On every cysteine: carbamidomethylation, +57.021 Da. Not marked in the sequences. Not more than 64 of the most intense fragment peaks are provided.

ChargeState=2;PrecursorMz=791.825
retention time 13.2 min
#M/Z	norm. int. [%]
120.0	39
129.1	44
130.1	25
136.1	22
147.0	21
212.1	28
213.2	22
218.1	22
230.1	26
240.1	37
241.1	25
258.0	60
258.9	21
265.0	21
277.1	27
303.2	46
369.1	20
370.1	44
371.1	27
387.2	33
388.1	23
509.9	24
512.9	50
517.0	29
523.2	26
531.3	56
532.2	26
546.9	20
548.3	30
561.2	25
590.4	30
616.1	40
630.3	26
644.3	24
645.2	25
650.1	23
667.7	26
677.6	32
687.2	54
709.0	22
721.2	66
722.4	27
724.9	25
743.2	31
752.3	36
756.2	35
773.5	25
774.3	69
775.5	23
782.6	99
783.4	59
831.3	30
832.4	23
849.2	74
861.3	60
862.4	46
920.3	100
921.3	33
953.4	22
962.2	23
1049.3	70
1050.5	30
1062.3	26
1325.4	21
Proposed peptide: QEEFEAQCEEQR
ID confidence: secure
Alternatives: nothing close
Molecular formula: C63H95N19O27S; Theoretical neutral mass: 1581.6366 Da; Intensity explained: 39%; Cleavages seen: 8 of 11; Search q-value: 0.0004; Protein: LD41464p (Dmel\CG17002, Q7JQT8); Location: 41-52; Neutral mass: 1581.635 Da; Stretches of unproven order: Q1-E2, Q11-R12
Labelled peaks:
  120.0 imm. F
  230.1 a2
  240.1 b2-H2O
  258.0 b2
  303.2 y2
  369.1 b3-H2O
  370.1 b3-NH3
  387.2 b3
  517.0 b4-NH3
  561.2 y4
  645.2 b5-H2O
  721.2 y5
  782.6 precursor-H2O 2+
  849.2 y6
  920.3 y7
  921.3 y7 isotope
  1049.3 y8
  1050.5 y8 isotope
  1325.4 y10

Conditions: The study covers Drosophila melanogaster and Homo sapiens. Sample details: strain: S2. The proteins were cleaved with trypsin. The instrument was Orbitrap Fusion. MS2 resolution: low (0.5 m/z tolerance).